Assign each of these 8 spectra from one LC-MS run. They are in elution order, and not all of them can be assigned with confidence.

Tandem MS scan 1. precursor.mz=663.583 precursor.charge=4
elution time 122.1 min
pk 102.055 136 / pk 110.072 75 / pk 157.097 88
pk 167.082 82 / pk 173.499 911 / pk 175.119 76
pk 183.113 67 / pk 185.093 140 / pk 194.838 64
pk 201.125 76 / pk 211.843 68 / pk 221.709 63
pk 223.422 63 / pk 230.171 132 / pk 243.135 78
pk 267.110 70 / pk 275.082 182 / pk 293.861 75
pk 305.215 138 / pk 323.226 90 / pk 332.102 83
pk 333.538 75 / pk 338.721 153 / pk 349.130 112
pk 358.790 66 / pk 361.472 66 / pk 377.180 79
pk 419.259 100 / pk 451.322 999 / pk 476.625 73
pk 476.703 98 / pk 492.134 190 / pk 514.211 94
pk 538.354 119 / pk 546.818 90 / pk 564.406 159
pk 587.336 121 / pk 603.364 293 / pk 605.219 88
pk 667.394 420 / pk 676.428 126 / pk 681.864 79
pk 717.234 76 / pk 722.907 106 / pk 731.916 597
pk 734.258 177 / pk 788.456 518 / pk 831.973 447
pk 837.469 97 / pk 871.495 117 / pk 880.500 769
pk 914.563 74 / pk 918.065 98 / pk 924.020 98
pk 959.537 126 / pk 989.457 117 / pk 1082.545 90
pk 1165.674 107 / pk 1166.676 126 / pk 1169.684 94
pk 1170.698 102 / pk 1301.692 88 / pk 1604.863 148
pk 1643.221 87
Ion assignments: 451.322 y1; 564.406 y2; 546.818 y6 2+; 603.364 y7 2+; 667.394 y8 2+; 731.916 y9 2+; 788.456 y10 2+; 831.973 y11 2+; 880.500 y12 2+; 587.336 y12 3+; 924.020 y13 2+; 959.537 y14 2+; 275.082 b2; 332.102 b3; 492.134 b4; 605.219 b5; 734.258 b6; 722.907 y9-H2O 2+; 871.495 y12-H2O 2+; 717.234 b6-NH3; 157.097 int(SP-CO); 167.082 int(SP-H2O); 183.113 int(SL-H2O); 185.093 int(SP); 201.125 int(SL); 243.135 int(LE); 102.055 imm(E); 305.215 whole tag
Leading candidate: NC(+57.02)GC(+57.02)LEASPSLEQLREENLK(+304.21) [firm, 99%]
Precursor neutral mass: 2650.303 Da

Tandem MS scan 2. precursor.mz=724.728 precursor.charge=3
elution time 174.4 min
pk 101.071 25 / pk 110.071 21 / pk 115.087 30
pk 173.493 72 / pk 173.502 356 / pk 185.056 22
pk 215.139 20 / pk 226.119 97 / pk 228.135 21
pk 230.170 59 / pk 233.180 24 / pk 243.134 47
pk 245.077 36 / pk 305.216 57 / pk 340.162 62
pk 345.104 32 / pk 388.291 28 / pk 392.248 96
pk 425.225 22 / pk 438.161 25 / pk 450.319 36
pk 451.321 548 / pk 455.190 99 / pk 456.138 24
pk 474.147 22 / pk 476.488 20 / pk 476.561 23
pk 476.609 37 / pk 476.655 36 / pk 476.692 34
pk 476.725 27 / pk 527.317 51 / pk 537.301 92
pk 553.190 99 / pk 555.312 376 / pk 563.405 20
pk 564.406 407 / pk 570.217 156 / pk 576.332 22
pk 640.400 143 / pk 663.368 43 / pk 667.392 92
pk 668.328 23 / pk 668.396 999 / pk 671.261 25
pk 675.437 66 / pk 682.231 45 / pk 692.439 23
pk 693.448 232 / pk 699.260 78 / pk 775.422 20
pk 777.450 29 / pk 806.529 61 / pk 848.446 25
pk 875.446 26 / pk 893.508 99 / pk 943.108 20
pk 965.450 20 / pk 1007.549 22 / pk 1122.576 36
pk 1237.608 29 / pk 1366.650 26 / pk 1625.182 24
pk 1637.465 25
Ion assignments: 451.321 y1; 564.406 y2; 693.448 y3; 806.529 y4; 392.248 b1; 555.312 b2; 668.396 b3; 893.508 b5; 1007.549 b6; 1122.576 b7; 1237.608 b8; 1366.650 b9; 675.437 y3-H2O; 537.301 b2-H2O; 527.317 a2; 640.400 a3; 215.139 int(EL-CO); 226.119 int(PQ); 243.134 int(EL); 245.077 int(DE); 340.162 int(PQN); 345.104 int(NDD); 455.190 int(PQND); 474.147 int(NDDE); 570.217 int(PQNDD); 699.260 int(PQNDDE); 101.071 imm(Q); 305.216 whole tag
Leading candidate: (+304.21)-SYLPQNDDELELK(+304.21) [firm, 99%]
Precursor neutral mass: 2171.162 Da

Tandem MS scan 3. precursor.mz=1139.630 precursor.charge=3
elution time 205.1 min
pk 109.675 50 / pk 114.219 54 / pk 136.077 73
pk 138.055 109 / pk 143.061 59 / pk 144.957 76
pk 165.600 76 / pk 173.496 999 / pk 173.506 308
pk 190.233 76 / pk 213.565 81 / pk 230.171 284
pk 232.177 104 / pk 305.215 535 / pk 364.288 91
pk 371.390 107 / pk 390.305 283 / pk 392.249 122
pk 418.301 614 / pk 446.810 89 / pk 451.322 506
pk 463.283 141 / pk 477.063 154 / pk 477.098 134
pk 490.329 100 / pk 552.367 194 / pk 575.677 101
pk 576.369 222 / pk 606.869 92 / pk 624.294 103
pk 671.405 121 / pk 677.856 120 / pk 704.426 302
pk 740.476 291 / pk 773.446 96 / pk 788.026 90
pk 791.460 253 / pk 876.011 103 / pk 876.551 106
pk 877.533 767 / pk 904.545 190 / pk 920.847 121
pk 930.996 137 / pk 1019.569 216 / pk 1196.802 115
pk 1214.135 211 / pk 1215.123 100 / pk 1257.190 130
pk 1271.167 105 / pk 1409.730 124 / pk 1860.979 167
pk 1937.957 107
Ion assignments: 451.322 y1; 552.367 y2; 877.533 y5; 740.476 y8 2+; 1257.190 y17 2+; 392.249 b1; 463.283 b2; 576.369 b3; 704.426 b4; 791.460 b5; 904.545 b6; 1019.569 b7; 1937.957 b15; 1214.135 b17 2+; 773.446 b5-H2O; 876.551 a6; 305.215 whole tag
Leading candidate: (+304.21)-SALQSIN(+0.98)EWASQTTDGK(+304.21)LPEVTK(+304.21) [firm, 98%]
Precursor neutral mass: 3415.868 Da

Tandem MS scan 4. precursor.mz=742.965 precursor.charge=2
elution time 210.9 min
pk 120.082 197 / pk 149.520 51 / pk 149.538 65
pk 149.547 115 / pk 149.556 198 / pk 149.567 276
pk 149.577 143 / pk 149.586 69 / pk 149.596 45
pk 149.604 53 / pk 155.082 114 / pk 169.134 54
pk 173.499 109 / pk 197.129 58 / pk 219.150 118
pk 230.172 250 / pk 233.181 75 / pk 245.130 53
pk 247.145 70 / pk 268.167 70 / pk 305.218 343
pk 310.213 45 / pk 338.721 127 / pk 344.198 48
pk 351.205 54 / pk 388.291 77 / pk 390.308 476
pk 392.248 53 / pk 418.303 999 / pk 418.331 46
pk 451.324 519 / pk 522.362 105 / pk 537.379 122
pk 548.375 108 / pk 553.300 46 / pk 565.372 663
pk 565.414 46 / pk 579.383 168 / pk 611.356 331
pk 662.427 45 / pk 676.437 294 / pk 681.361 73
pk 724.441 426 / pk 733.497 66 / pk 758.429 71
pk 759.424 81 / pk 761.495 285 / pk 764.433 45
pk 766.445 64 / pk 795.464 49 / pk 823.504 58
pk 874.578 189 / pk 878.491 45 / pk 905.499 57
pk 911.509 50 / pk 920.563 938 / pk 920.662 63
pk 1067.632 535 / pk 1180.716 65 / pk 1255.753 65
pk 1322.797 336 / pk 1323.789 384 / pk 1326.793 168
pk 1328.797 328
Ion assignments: 451.324 y1; 611.356 y2; 724.441 y3; 823.504 y4; 920.563 y5; 1067.632 y6; 418.303 b1; 565.372 b2; 662.427 b3; 761.495 b4; 874.578 b5; 390.308 a1; 537.379 a2; 733.497 a4; 169.134 int(PV-CO); 197.129 int(PV); 245.130 int(FP); 310.213 int(PVL); 344.198 int(FPV); 120.082 imm(F); 305.218 whole tag
Leading candidate: (+304.21)-IFPVLC(+57.02)K(+304.21) [firm, 99%]
Precursor neutral mass: 1483.915 Da

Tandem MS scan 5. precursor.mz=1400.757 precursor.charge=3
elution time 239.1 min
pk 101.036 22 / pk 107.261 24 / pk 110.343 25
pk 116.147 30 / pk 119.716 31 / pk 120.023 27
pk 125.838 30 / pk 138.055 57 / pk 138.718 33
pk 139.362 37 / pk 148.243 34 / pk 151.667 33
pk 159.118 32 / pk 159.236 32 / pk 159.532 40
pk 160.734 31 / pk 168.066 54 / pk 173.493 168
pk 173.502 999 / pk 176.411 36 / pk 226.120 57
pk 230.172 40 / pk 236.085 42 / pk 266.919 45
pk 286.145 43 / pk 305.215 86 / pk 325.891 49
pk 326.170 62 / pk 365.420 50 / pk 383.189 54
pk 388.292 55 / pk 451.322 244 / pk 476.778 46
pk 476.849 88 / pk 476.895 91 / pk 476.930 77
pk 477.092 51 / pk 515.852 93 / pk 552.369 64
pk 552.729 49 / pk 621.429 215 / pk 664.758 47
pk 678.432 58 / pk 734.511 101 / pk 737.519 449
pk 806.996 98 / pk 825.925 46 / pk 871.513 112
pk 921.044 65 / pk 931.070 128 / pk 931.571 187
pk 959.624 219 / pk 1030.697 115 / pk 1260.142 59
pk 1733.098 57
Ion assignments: 451.322 y1; 621.429 y3; 734.511 y4; 959.624 y6; 737.519 b1; 1030.697 b4; 515.852 b4 2+; 678.432 b7 2+; 806.996 b9 2+; 871.513 b10 2+; 921.044 b11 2+; 326.170 int(PLD); 305.215 whole tag
Leading candidate: (+304.21)-K(+304.21)PPVPLDWAEVQSQGEANADQQNEPQLGLK(+304.21) at M+1 [fair, 75%]
Precursor neutral mass: 4199.249 Da (M+1 peak)

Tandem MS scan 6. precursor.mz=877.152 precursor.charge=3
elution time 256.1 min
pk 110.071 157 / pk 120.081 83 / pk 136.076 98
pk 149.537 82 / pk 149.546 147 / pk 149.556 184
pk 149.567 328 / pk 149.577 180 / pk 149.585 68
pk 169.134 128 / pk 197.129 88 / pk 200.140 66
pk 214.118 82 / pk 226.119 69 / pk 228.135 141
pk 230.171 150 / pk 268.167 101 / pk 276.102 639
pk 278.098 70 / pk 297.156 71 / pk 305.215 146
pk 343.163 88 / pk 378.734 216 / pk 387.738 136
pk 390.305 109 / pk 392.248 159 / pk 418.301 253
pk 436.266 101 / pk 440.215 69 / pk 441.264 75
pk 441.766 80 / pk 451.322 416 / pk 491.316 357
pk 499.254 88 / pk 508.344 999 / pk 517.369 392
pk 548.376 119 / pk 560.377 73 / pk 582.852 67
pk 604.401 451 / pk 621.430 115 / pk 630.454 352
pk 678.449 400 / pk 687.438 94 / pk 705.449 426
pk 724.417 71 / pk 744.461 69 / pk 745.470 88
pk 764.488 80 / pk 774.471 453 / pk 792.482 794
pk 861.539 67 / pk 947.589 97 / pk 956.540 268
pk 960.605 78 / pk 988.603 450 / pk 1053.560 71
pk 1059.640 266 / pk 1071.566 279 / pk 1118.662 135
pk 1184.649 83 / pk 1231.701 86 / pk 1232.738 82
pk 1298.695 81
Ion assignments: 451.322 y1; 508.344 y2; 621.430 y3; 678.449 y4; 956.540 y6; 1071.566 y7; 1184.649 y8; 1298.695 y9; 392.248 b1; 491.316 b2; 604.401 b3; 705.449 b4; 792.482 b5; 988.603 b7; 1059.640 b8; 1053.560 y7-H2O; 687.438 b4-H2O; 774.471 b5-H2O; 764.488 a5; 960.605 a7; 169.134 int(PV-CO); 197.129 int(PV); 200.140 int(NL-CO); 214.118 int(VN); 228.135 int(NL); 268.167 int(PVA); 343.163 int(NLD); 440.215 int(PVAN(+0.98)G); 136.076 imm(Y); 305.215 whole tag
Leading candidate: (+304.21)-SVLTSPVAN(+0.98)GVNLDYDGLGK(+304.21) at M+1 [good, 90%]
Precursor neutral mass: 2628.434 Da (M+1 peak)

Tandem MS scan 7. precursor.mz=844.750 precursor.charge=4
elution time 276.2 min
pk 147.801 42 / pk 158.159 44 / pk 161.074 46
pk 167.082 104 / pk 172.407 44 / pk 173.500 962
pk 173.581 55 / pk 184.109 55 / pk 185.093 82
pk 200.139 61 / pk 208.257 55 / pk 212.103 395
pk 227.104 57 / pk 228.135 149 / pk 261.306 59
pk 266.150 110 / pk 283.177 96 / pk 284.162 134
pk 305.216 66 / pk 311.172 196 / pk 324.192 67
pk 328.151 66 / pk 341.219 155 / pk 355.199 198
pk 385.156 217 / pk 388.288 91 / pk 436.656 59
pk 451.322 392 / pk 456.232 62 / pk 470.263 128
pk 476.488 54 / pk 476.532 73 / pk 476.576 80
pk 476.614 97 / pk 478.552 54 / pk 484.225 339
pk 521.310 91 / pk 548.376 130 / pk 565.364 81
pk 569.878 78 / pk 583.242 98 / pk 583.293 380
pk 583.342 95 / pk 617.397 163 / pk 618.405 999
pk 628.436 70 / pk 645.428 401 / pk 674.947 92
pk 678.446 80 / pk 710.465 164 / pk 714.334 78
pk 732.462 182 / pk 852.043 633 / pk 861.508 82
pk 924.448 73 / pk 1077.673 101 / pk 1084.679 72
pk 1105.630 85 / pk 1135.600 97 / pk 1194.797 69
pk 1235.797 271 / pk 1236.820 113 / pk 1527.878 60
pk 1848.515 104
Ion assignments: 451.322 y1; 569.878 y5 2+; 1235.797 y6; 618.405 y6 2+; 674.947 y7 2+; 710.465 y8 2+; 852.043 y11 2+; 228.135 b2; 341.219 b3; 470.263 b4; 583.342 b5; 324.192 b3-NH3; 1135.600 b11-H2O; 200.139 a2; 266.150 int(VPS-H2O); 284.162 int(VPS); 311.172 int(PNV); 328.151 int(PET); 355.199 int(ISGP); 521.310 int(PLPNV); 617.397 int(PSK(+304.21)); 305.216 whole tag
Leading candidate: NLLEISGPETVPLPNVPSVALPSK(+304.21)PAK(+304.21) [good, 90%]
Precursor neutral mass: 3374.971 Da

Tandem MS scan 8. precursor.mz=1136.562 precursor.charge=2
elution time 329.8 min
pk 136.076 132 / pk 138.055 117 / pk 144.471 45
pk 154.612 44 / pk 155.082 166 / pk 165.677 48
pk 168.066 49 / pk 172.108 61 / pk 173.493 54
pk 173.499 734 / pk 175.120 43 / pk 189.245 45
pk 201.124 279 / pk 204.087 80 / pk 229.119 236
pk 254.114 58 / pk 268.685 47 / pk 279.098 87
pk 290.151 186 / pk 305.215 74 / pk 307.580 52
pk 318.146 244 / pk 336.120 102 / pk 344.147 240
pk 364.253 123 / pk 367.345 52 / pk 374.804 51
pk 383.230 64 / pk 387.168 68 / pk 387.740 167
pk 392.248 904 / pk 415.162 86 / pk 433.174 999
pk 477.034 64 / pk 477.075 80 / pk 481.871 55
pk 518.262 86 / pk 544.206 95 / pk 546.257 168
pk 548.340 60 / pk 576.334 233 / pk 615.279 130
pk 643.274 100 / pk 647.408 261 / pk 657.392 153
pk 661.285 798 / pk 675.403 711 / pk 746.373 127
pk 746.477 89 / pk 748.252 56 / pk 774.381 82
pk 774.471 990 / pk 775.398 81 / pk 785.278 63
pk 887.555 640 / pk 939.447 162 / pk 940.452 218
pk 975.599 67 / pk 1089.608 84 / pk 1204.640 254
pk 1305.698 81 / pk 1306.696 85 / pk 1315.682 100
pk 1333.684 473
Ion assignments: 939.447 y8; 392.248 b1; 576.334 b3; 675.403 b4; 774.471 b5; 887.555 b6; 1089.608 b8; 1204.640 b9; 1333.684 b10; 657.392 b4-H2O; 1315.682 b10-H2O; 364.253 a1; 548.340 a3; 647.408 a4; 746.477 a5; 1305.698 a10; 155.082 int(PG); 201.124 int(IS); 229.119 int(DL); 279.098 int(YD); 318.146 int(PGY); 336.120 int(GYD); 344.147 int(DLD); 383.230 int(PSVV); 433.174 int(PGYD); 546.257 int(PGYDL); 661.285 int(PGYDLD); 136.076 imm(Y); 305.215 whole tag; 1306.696 a10 M+1
Leading candidate: (+304.21)-SPSVVISDDEPGYDLDLF [good, 90%]
Precursor neutral mass: 2271.109 Da

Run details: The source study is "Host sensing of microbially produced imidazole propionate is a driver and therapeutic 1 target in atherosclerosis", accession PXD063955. Sampled organism(s): Mus musculus. The peptides come from proteins digested with trypsin. How were the spectra acquired? On Orbitrap Fusion, using HCD.